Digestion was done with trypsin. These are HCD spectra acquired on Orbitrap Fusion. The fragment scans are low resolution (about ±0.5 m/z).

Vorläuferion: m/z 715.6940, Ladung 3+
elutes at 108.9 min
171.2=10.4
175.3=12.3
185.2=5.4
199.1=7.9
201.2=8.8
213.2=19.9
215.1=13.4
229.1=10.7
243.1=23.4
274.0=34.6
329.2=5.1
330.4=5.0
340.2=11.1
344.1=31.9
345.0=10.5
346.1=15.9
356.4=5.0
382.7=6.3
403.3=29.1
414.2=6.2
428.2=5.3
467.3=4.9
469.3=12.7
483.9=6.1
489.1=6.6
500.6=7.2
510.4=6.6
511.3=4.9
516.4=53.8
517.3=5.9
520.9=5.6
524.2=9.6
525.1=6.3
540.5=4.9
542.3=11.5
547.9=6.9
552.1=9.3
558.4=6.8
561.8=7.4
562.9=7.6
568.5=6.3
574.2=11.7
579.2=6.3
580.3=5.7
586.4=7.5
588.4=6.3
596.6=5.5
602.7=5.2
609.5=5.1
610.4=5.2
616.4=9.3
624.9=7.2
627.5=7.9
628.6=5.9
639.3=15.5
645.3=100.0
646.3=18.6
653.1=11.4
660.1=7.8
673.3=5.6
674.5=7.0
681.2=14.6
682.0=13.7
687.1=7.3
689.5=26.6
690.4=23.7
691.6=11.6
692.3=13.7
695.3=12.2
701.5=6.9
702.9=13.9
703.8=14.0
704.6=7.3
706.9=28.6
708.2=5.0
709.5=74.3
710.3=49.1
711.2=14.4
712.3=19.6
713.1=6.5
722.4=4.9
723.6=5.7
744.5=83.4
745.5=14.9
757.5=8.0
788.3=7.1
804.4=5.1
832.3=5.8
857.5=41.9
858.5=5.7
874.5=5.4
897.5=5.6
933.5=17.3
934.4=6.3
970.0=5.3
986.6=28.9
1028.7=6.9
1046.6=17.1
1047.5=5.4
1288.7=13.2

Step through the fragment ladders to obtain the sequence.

Neutral mass 2144.060 Da (precursor m/z 715.6940, 3+).

From a start of water plus a proton (19.018), the y ions read from the C-terminal end:
y1 175.3: +156.3 = R
y2 274.0: +98.7 = V
y3 403.3: +129.3 = E
y4 516.4: +113.1 = L/I
y5 645.3: +128.9 = E
y6 744.5: +99.2 = V
y7 857.5: +113.0 = L/I
y8 986.6: +129.1 = E
Delta (MH+ - last y): 1158.5 = a gap, not read here

b-ion series, N-terminus onward, starting at 1.007 (a proton):
b2 215.1: +214.1 = tentatively D + V, or L/I + T, order unknown
b3 346.1: +131.0 = M
b? 804.4: +458.3 = a gap, not read here
b? 933.5: +129.1 = E
b? 1046.6: +113.1 = L/I
b? 1288.7: +242.1 = tentatively E + L/I, or K/Q + N, order unknown

Given the precursor mass, the b ion at 1046.6 and the y ion at 986.6 break bonds that are 112.9 apart: L/I

Sequence with mass gaps: <gap 214.1>M<gap 458.3>ELLELVELEVR. L stands for leucine or isoleucine, which have the same mass.

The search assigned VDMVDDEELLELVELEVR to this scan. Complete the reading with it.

VD accounts for the 214.1 gap (calc. 214.095).
VDDE accounts for the 458.3 gap (calc. 458.165).
Calculated mass 2144.056 Da; observed 2144.060 Da.

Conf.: 99%
Peak assignments:
175.3,y1
215.1,b2
274.0,y2
346.1,b3
403.3,y3
516.4,y4
517.3,y4 isotope
542.3,b5-H2O
627.5,y5-H2O
645.3,y5
646.3,y5 isotope
692.3,b12-H2O++
701.5,b12++
744.5,y6
745.5,y6 isotope
804.4,b7
857.5,y7
858.5,y7 isotope
933.5,b8
934.4,b8 isotope
986.6,y8
1046.6,b9
1047.5,b9 isotope
1288.7,b11